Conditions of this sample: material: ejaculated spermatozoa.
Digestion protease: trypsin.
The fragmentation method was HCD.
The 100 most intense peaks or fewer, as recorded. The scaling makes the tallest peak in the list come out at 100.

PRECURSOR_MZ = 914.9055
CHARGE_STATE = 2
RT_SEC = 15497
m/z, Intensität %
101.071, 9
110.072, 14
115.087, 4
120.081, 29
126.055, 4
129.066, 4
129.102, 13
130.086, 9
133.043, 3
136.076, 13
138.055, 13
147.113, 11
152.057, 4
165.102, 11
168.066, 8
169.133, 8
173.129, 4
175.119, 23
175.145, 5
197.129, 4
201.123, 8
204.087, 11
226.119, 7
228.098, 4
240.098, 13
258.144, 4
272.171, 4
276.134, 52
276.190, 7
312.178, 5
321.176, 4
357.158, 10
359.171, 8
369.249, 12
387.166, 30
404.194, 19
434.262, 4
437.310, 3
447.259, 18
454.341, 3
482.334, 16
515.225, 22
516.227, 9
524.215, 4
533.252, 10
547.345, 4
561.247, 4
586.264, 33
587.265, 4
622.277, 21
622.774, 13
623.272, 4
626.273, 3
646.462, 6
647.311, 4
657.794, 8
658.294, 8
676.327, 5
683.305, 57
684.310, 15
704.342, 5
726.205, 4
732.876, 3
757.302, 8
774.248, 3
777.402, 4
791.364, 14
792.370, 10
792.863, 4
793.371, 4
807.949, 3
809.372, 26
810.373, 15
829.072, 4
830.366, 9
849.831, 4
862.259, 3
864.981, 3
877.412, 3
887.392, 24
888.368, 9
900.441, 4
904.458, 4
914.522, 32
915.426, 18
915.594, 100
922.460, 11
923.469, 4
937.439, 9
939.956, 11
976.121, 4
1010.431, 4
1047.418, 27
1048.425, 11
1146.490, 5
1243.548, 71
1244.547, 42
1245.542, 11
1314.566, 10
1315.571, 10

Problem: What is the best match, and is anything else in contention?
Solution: [-17.0265]-QQFQAPVC[+57.0215]GFPC[+57.0215]NHR
Confidence in the match: 99%

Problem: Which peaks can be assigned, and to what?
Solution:
101.07,Imm-Q
110.07,Imm-H
120.08,Imm-F
133.04,Imm-C(cam)
169.13,int PV-28
175.12,y1
197.13,int PV
240.10,b2
276.13,int QF
312.18,y2
357.16,int PVC[+57.0215]
359.17,a3
387.17,b3
404.19,int QFQ
515.23,b4
516.23,b4 isotope
524.22,y8^2+
561.25,int PVC[+57.0215]GF
586.26,b5
587.27,b5 isotope
622.28,y10^2+
622.77,y10^2+ isotope
623.27,y10^2+ 2nd isotope
657.79,y11^2+
658.29,y11^2+ isotope
683.31,b6
684.31,b6 isotope
830.37,y6
887.39,y7
1047.42,y8
1048.43,y8 isotope
1146.49,b10
1243.55,b11
1244.55,b11 isotope
1245.54,b11 2nd isotope
1314.57,y11
1315.57,y11 isotope

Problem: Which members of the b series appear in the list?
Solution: b2, b3, b4, b5, b6, b10 and b11.